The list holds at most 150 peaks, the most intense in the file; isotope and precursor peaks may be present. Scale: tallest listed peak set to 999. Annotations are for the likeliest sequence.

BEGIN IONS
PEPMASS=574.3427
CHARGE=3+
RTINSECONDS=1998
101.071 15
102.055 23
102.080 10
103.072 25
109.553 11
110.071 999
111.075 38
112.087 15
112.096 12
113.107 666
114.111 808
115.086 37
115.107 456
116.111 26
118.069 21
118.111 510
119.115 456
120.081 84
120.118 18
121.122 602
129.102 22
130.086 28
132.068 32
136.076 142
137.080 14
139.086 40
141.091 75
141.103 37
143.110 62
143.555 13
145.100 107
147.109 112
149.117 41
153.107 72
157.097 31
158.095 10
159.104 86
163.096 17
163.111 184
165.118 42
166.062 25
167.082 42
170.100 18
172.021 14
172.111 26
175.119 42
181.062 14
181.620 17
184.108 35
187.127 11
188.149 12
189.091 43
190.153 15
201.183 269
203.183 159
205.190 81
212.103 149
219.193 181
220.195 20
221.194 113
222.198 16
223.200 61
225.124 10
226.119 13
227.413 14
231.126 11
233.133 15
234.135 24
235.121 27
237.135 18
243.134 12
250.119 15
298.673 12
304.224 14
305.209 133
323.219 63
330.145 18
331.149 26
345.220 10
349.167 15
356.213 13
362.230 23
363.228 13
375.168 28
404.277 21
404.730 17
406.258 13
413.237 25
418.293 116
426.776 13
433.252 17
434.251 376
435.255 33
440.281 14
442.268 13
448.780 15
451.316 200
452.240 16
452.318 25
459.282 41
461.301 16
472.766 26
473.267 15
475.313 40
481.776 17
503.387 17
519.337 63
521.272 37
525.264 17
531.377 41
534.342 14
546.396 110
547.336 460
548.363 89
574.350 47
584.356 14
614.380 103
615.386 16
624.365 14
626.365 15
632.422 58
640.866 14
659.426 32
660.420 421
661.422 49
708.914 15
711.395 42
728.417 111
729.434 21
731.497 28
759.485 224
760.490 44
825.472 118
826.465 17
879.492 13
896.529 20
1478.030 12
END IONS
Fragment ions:
102.055 E immonium
110.071 H immonium
111.075 H immonium 13C
113.107 tag reporter
114.111 tag reporter
115.107 tag reporter
116.111 tag reporter
118.111 tag reporter
119.115 tag reporter
120.118 tag reporter
121.122 tag reporter
136.076 Y immonium
137.080 Y immonium 13C
184.108 internal PN-28
212.103 internal PN
237.135 internal VH
305.209 tag ion
404.730 y4-17(2+)
406.258 a1
413.237 y4(2+)
434.251 b1
435.255 b1 13C
448.780 b5(2+)
451.316 y1
452.318 y1 13C
481.776 y5(2+)
519.337 a2
547.336 b2
614.380 y2
615.386 y2 13C
632.422 a3
660.420 b3
661.422 b3 13C
711.395 y3-17
728.417 y3
731.497 a4
759.485 b4
760.490 b4 13C
825.472 y4
896.529 b5
Top candidate: (+304.21)-EIIVHPNYK(+304.21) (99%)
Mods: an iTRAQ 8-plex tag on the N-terminus and an iTRAQ 8-plex tag on K9 | Molecular formula: C66[13C]14H129N19[15N]2O20 | Explained intensity: 67% | Bond coverage: 8 of 8 | Residues whose order the peaks leave open: none

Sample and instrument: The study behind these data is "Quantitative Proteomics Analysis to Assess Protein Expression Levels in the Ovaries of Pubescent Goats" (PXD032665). The sample was sourced from Capra hircus. Recorded for this sample: strain: Anhui white goat; material: ovary; itraq mix: prepubertal and pubertal ovaries. Proteins were digested with trypsin. The experiment used Q Exactive HF as its mass spectrometer.